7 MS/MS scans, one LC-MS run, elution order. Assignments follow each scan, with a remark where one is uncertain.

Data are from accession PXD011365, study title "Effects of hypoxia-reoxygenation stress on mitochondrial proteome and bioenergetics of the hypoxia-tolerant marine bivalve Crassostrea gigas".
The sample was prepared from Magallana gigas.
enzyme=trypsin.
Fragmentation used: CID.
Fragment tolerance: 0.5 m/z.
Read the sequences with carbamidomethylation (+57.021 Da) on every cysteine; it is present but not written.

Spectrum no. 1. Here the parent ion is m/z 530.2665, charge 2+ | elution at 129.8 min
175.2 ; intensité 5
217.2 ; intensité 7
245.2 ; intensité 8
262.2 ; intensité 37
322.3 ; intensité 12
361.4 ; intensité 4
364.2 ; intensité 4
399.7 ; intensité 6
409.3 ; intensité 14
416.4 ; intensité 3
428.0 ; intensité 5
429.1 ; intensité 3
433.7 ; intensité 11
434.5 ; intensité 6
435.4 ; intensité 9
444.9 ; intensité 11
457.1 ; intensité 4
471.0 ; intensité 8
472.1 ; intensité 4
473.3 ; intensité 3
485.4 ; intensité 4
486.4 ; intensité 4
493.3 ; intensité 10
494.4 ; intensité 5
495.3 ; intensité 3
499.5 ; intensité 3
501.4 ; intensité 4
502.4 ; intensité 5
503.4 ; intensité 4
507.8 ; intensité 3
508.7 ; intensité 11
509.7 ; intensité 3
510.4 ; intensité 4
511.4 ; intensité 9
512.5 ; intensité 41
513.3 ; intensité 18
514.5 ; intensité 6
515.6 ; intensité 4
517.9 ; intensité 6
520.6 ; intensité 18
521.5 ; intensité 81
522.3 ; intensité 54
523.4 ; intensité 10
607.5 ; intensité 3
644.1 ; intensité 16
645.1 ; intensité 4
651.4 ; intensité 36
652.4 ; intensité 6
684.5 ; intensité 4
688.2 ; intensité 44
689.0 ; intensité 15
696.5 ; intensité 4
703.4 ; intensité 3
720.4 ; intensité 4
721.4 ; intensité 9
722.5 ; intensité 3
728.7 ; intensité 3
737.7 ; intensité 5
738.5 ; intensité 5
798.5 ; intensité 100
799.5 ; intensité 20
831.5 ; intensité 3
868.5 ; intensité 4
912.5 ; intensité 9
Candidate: FNFESLFR
Conf.: secure
Matched intensity: 54%
Peak identities: y1 at 175.2; b2-NH3 at 245.2; b2 at 262.2; y2 at 322.3; b3 at 409.3; y3 at 435.4; prec-H2O 2+ at 521.5; y4 at 522.3; y4 isotope at 523.4; y5 at 651.4; y5 isotope at 652.4; b6-H2O at 720.4; b6-NH3 at 721.4; b6-NH3 isotope at 722.5; y6 at 798.5; y6 isotope at 799.5; b7-NH3 at 868.5; y7 at 912.5

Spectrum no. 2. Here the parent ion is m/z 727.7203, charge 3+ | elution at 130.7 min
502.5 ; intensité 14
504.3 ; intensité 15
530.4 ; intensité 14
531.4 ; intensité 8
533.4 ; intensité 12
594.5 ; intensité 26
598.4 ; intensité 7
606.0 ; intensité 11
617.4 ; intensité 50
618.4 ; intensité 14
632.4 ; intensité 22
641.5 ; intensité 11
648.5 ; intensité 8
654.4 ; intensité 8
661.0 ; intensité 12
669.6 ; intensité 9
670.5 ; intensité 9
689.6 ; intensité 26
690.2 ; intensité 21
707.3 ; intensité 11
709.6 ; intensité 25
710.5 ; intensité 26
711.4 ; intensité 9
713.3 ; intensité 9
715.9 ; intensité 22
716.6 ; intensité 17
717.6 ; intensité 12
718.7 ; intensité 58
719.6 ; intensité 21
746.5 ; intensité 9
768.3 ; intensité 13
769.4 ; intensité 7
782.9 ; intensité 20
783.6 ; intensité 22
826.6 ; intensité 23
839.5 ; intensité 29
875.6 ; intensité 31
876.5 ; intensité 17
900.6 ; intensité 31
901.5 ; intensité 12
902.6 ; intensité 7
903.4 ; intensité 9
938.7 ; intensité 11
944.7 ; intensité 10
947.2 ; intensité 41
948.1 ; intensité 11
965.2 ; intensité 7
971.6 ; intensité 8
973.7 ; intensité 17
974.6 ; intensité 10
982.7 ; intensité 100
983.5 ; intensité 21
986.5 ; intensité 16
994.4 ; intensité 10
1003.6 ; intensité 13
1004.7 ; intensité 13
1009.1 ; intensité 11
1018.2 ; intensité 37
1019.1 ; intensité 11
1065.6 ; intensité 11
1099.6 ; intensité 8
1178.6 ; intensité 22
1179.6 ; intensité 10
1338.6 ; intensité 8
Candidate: STLDNSTTVQYAGLISQLAAK
Conf.: probable
Matched intensity: 32%
Peak identities: y5 at 530.4; b11 2+ at 606.0; y6 at 617.4; b12 2+ at 641.5; b13-H2O 2+ at 661.0; b15 2+ or y15 2+ at 782.9; y9 at 900.6; y9 isotope at 901.5; b18 2+ at 947.2; y10 at 971.6; b19-H2O 2+ at 973.7; b19 2+ at 982.7; b20 2+ at 1018.2; b13 at 1338.6

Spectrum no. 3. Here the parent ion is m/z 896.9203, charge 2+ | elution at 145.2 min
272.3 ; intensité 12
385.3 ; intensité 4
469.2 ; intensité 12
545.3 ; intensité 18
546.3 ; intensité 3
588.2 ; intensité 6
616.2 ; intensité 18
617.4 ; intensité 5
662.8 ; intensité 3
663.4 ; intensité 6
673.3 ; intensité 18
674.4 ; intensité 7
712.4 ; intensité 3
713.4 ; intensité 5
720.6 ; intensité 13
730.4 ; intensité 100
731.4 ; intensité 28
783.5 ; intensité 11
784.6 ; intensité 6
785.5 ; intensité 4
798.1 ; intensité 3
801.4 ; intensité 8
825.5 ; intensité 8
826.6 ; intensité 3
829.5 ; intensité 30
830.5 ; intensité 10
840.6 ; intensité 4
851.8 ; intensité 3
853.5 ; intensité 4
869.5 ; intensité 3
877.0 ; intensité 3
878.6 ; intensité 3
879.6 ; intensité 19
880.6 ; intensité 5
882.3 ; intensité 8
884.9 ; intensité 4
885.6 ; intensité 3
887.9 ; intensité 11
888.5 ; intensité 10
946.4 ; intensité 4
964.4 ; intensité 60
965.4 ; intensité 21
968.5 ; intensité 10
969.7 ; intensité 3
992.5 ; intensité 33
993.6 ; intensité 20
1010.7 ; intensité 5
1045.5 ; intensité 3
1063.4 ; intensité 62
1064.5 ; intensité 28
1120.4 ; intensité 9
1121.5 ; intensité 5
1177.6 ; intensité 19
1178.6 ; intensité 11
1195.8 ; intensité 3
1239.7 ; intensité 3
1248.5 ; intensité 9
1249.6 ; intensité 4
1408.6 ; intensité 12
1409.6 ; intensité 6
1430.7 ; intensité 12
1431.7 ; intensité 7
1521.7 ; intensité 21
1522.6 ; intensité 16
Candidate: (pyro)-QLEDFGQYVGQCLPR
Conf.: secure
Matched intensity: 81%
Peak identities: y2 at 272.3; y3 at 385.3; b4 at 469.2; y4 at 545.3; y4 isotope at 546.3; a5 at 588.2; b5 at 616.2; b5 isotope at 617.4; y11 2+ at 662.8; b6 or y5 at 673.3; y6-H2O at 712.4; y6-NH3 at 713.4; y12 2+ at 720.6; y6 at 730.4; y6 isotope at 731.4; b7-H2O at 783.5; b7-H2O isotope at 784.6; b7 at 801.4; y7 at 829.5; y7 isotope at 830.5; prec-H2O 2+ at 887.9; b8-H2O at 946.4; b8 at 964.4; b8 isotope at 965.4; y8 at 992.5; y8 isotope at 993.6; b9-H2O at 1045.5; b9 at 1063.4; b9 isotope at 1064.5; b10 or y9 at 1120.4; y10 at 1177.6; y10 isotope at 1178.6; b11 at 1248.5; b11 isotope at 1249.6; b12 at 1408.6; b12 isotope at 1409.6; b13 at 1521.7; b13 isotope at 1522.6

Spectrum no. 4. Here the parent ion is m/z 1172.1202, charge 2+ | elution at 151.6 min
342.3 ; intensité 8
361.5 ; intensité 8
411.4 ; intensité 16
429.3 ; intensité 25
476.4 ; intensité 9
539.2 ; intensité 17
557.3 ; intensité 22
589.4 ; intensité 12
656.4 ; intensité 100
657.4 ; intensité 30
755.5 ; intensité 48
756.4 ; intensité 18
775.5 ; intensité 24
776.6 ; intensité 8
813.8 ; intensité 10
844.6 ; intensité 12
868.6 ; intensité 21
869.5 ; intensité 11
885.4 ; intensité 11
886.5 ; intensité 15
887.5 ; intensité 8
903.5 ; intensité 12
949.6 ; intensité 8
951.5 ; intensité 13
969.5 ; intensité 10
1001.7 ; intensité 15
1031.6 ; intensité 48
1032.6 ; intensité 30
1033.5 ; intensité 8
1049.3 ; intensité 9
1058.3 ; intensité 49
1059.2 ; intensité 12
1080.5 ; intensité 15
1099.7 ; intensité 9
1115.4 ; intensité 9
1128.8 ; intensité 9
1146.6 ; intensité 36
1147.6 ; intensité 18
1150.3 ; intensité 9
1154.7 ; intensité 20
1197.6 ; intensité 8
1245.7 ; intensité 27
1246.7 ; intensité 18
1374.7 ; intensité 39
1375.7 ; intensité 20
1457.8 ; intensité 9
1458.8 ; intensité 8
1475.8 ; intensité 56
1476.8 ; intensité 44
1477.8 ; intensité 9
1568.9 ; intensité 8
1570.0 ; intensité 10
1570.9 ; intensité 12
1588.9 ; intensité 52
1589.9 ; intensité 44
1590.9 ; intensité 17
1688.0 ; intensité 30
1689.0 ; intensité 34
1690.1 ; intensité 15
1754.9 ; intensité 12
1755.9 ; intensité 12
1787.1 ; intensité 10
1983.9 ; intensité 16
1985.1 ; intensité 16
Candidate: (ac)-ADLSQVVLTEVDKQGEIDTLK
Conf.: secure
Matched intensity: 86%
Peak identities: b3 at 342.3; y3 at 361.5; b4-H2O at 411.4; b4 at 429.3; y4 at 476.4; b5-H2O at 539.2; b5 at 557.3; y5 at 589.4; b6 at 656.4; b6 isotope at 657.4; b7 at 755.5; b7 isotope at 756.4; y7 at 775.5; y7 isotope at 776.6; y15 2+ at 844.6; b8 at 868.6; b8 isotope at 869.5; y8-NH3 at 886.5; y8-NH3 isotope at 887.5; y8 at 903.5; b9-H2O at 951.5; b9 at 969.5; y18 2+ at 1001.7; y9 at 1031.6; y9 isotope at 1032.6; y19-H2O 2+ at 1049.3; y19 2+ at 1058.3; b10-H2O at 1080.5; y10 at 1146.6; y10 isotope at 1147.6; b11 at 1197.6; y11 at 1245.7; y11 isotope at 1246.7; y12 at 1374.7; y12 isotope at 1375.7; y13-H2O at 1457.8; y13 at 1475.8; y13 isotope at 1476.8; b14 at 1568.9; b14 isotope at 1570.0; y14-H2O at 1570.9; y14 at 1588.9; y14 isotope at 1589.9; y15 at 1688.0; y15 isotope at 1689.0; b16 at 1754.9; b16 isotope at 1755.9; y16 at 1787.1

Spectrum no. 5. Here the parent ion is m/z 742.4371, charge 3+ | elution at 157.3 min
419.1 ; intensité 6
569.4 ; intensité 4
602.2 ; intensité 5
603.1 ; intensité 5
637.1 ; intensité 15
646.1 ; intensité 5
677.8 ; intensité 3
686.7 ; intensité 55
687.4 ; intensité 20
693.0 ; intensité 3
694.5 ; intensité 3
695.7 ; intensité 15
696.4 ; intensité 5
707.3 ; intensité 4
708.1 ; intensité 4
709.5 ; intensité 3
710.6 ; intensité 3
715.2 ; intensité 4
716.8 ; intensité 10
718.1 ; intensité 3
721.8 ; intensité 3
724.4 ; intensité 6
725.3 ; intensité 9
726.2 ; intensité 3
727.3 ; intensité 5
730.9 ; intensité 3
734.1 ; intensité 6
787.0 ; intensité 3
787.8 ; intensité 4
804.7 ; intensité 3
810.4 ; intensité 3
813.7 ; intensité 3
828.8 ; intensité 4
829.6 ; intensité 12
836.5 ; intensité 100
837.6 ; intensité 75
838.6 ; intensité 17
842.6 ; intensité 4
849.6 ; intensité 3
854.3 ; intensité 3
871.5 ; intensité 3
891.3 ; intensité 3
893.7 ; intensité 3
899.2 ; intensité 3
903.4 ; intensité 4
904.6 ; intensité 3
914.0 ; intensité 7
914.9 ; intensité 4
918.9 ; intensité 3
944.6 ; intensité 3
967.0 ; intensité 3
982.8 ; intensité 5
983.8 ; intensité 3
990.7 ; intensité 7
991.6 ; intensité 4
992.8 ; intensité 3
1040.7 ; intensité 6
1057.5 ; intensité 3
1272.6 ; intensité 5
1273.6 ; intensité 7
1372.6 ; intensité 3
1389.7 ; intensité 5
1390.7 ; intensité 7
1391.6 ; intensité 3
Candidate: MIGVGSADVLLFSVPGIPLIVK
Conf.: uncertain
Peak identities: y5 at 569.4; b13-H2O 2+ at 637.1; b14-H2O 2+ at 686.7; b14 2+ at 695.7; y8 at 836.5; b14 at 1389.7

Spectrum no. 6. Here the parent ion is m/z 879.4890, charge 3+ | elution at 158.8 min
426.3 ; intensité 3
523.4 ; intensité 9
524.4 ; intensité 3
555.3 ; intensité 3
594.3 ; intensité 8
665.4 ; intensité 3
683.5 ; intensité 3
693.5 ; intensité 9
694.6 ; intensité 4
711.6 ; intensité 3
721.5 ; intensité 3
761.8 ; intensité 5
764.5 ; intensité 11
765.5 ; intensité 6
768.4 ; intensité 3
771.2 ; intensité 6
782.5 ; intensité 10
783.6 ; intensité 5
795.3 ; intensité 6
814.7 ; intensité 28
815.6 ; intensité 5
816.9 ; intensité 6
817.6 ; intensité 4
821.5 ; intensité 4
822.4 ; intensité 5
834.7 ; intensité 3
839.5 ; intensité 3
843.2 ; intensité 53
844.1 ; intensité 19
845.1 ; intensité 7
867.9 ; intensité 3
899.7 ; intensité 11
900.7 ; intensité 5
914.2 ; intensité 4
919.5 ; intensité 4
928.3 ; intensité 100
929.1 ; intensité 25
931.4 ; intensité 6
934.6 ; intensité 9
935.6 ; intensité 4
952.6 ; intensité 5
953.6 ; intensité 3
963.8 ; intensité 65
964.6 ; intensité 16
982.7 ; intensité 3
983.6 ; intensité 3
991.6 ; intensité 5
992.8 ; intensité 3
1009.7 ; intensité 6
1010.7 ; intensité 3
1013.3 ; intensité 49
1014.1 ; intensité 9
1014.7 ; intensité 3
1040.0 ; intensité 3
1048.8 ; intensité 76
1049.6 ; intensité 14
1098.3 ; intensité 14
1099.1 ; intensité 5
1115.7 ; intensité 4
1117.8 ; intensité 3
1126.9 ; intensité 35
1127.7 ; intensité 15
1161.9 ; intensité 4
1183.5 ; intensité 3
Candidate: LGTLGVAVAGLGSVVNLALYNVEGGHR
Conf.: secure
Matched intensity: 74%
Peak identities: y4 at 426.3; b6-H2O at 523.4; b6-H2O isotope at 524.4; y5 at 555.3; b7-H2O or y17-H2O 3+ at 594.3; b8-H2O or y21-H2O 3+ at 693.5; b8 at 711.6; y13 2+ at 721.5; b9-H2O at 764.5; b9-H2O isotope at 765.5; y7 at 768.4; b9 at 782.5; b9 isotope at 783.6; y15 2+ at 814.7; b10-H2O at 821.5; b10 at 839.5; y16 2+ at 843.2; y17 2+ at 899.7; y18 2+ at 928.3; y8 at 931.4; b11-H2O at 934.6; b11-H2O isotope at 935.6; b11 at 952.6; b11 isotope at 953.6; y19 2+ at 963.8; b12-H2O at 991.6; b12 at 1009.7; b12 isotope at 1010.7; y20 2+ at 1013.3; y21 2+ at 1048.8; y22 2+ at 1098.3; y10 at 1115.7; y23 2+ at 1126.9

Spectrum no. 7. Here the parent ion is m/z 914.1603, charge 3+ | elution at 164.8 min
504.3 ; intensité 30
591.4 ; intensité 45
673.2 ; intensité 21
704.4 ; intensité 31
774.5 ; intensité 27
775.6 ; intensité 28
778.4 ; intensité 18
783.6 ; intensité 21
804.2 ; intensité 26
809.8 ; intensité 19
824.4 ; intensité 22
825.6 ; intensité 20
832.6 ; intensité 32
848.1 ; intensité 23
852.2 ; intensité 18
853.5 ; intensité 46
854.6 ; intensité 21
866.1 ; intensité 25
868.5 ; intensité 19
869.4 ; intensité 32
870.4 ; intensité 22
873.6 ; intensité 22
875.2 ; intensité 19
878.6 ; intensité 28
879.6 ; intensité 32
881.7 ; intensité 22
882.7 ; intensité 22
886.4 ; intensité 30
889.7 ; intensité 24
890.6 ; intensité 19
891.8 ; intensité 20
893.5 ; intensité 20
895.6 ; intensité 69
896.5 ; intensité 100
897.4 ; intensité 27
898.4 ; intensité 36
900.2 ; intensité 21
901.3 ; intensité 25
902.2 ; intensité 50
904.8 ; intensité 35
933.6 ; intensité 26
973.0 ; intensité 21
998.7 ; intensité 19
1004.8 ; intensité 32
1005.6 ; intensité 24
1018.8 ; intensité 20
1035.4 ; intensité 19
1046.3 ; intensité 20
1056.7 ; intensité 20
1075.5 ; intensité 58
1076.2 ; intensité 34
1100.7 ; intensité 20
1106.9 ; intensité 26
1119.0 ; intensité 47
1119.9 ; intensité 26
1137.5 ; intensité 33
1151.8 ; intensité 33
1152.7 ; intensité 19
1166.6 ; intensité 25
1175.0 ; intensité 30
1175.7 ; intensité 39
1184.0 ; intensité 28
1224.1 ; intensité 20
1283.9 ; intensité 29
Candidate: YLDPLSTVTFLTTLEITQLSESLR
Conf.: probable
Matched intensity: 30%
Peak identities: y4 at 504.3; y5 at 591.4; y6 at 704.4; b14 2+ at 783.6; y7 at 832.6; b15 2+ at 848.1; b16-H2O 2+ at 895.6; b16 2+ at 904.8; y8 at 933.6; b19 2+ at 1075.5; b20 2+ at 1119.0; b10 at 1137.5; y10 at 1175.7; b21 2+ at 1184.0; b23 2+ at 1283.9